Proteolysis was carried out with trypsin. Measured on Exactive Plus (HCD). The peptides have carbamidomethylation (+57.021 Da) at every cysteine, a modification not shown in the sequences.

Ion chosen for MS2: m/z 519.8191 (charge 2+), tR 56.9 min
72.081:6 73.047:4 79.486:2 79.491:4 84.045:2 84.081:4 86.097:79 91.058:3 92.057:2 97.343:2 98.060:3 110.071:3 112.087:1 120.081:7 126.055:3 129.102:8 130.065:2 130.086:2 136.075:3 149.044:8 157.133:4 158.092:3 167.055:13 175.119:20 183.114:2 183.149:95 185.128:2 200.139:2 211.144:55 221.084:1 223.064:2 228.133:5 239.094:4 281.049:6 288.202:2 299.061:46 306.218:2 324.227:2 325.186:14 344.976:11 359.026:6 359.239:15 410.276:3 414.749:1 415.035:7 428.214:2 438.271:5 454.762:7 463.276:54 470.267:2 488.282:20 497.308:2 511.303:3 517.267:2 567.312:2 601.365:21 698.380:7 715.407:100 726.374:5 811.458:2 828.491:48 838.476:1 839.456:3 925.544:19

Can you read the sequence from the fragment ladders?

Charge 2+ and m/z 519.8191 put the neutral mass of the precursor at 1037.624 Da.

From the C-terminus, the y series, with water plus one proton (19.018) as its origin:
y1 175.119: +156.101 = R
y2 288.202: +113.083 = L/I
y3 359.239: +71.037 = A
y4 488.282: +129.043 = E
y5 601.365: +113.083 = L/I
y6 715.407: +114.042 = N
y7 828.491: +113.084 = L/I
y8 925.544: +97.053 = P
Between the last y ion and the whole peptide (MH+): 113.09 = L/I

b series (read from the N-terminus; start 1.007, a proton):
b2 211.144: +210.137 = a gap, perhaps L/I + P
b3 324.227: +113.083 = L/I
b4 438.271: +114.044 = N

The spectrum is assigned to LPINLEAIR, calculated mass 1037.623 Da. The mass differences alone cannot distinguish L from I.

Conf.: 0.99
Peak annotations: y6 at 715.407; a2 at 183.149; immonium L/I at 86.097; b2 at 211.144; y8(2+) at 463.276; y7 at 828.491; y5 at 601.365; y1 at 175.119; y4 at 488.282; y8 at 925.544; y3 at 359.239; internal PIN at 325.186; y8-17(2+) at 454.762; y6-17 at 698.380; internal IN at 228.133; b4 at 438.271; internal AI-28 at 157.133; parent-17(2+) at 511.303; y1-17 at 158.092; a4 at 410.276; y2 at 288.202; internal AI at 185.128; immonium E-18 at 84.045; b3 at 324.227; internal IN-28 at 200.139; internal NLEA at 428.214; y4-18 at 470.267; y7-17 at 811.458; b3-18 at 306.218; internal PINLE at 567.312; y7(2+) at 414.749; immonium R-17 at 112.087